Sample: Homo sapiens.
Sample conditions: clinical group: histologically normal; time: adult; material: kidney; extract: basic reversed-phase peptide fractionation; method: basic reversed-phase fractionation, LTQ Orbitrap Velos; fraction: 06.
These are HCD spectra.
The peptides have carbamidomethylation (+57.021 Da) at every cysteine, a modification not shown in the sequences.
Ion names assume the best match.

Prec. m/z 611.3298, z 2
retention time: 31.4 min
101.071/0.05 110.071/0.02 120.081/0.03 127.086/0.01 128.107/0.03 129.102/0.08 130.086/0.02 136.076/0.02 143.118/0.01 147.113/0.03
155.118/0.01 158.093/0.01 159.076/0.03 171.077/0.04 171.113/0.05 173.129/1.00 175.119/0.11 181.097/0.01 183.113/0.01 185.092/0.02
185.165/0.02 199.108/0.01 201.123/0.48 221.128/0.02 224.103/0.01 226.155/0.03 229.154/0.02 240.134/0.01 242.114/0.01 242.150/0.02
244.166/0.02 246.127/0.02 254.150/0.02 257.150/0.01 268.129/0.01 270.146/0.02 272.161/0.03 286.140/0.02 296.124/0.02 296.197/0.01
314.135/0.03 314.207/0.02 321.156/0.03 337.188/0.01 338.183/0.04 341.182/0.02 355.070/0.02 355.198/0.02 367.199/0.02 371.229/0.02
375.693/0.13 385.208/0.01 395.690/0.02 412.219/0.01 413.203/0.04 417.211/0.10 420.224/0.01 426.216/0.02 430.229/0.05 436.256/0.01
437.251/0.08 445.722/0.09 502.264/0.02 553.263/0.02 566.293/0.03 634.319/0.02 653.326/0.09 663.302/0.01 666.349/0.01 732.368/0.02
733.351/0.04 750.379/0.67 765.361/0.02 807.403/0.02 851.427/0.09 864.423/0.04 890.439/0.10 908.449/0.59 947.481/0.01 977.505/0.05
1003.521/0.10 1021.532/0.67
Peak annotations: 175.119 [y1], 338.183 [y2], 437.251 [y3], 566.293 [y4], 653.326 [y5], 750.379 [y6], 375.693 [y6(2+)], 851.427 [y7], 426.216 [y7(2+)], 908.449 [y8], 1021.532 [y9], 201.123 [b2], 314.207 [b3], 371.229 [b4], 158.093 [y1-NH3], 321.156 [y2-NH3], 420.224 [y3-NH3], 732.368 [y6-H2O], 733.351 [y6-NH3], 417.211 [y7-H2O(2+)], 890.439 [y8-H2O], 445.722 [y8-H2O(2+)], 1003.521 [y9-H2O], 502.264 [y9-H2O(2+)], 183.113 [b2-H2O], 296.197 [b3-H2O], 173.129 [a2], 143.118 [int(LG-CO)], 159.076 [int(GT)], 171.113 [int(LG)], 181.097 [int(TP-H2O)], 185.092 [int(PS)], 199.108 [int(TP)], 254.150 [int(LGT-H2O)], 268.129 [int(TPS-H2O)], 272.161 [int(LGT)], 286.140 [int(TPS)], 296.124 [int(PSE-H2O)], 314.135 [int(PSE)], 413.203 [int(PSEV)], 136.076 [imm. Y]
Rank 1: TVLGTPSEVYR
Certainty: secure, 99%
Molecular formula: C54H88N14O18
Calculated mass: 1220.6401 Da
Error: +4.0 ppm
Residues the ladder does not order: T1-V2